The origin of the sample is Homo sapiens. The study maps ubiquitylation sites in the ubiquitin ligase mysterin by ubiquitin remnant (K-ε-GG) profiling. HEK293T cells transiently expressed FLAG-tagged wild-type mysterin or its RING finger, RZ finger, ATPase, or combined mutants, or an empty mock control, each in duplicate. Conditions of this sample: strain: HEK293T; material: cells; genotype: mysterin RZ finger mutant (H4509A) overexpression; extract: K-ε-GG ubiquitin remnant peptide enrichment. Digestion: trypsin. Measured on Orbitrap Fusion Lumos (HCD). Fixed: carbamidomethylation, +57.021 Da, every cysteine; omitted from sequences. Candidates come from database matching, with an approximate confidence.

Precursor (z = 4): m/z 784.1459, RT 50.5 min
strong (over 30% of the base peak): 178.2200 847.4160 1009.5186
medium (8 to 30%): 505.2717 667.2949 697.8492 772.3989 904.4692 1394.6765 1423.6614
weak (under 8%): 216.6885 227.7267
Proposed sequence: VK(gg)SSQQPAASTQLPTTPSSNPSGLNQHTR
P(correct): 60%
Interpreted peaks: 505.2717 [y9++], 697.8492 [y13++], 772.3989 [b6], 847.4160 [y16++], 1009.5186 [y9], 1394.6765 [y13]